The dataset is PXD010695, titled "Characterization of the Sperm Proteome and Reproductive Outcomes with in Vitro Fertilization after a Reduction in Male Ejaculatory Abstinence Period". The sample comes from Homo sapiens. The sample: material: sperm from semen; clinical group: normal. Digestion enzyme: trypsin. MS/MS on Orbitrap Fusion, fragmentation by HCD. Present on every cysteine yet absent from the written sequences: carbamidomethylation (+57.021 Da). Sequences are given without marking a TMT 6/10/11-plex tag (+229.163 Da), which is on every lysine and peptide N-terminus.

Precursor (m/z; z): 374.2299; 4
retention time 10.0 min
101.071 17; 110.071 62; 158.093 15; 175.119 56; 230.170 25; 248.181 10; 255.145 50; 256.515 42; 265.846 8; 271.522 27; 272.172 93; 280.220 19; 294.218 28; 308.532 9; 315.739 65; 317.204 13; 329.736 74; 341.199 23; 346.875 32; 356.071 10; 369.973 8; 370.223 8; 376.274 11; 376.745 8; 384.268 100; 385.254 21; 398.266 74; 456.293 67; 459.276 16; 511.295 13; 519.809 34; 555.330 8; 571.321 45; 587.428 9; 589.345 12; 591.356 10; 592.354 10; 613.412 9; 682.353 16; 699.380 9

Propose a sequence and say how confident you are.
KAHQDALPR (99%)

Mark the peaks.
[(272.17, "y2"), (398.27, "b3(2+)"), (329.74, "b2(2+)"), (456.29, "y4"), (110.07, "Imm-H"), (175.12, "y1"), (255.15, "y2-NH3"), (571.32, "y5"), (519.81, "b5(2+)"), (346.88, "b5(3+)"), (294.22, "b1(2+)"), (230.17, "tag ion"), (385.25, "y3"), (101.07, "Imm-Q"), (682.35, "y6-NH3"), (158.09, "y1-NH3"), (511.30, "b5-NH3(2+)"), (587.43, "b1"), (308.53, "b4(3+)"), (699.38, "y6"), (369.97, "parent-NH3(4+)"), (370.22, "parent-NH3(4+) isotope"), (265.85, "b3(3+)"), (555.33, "b6(2+)")]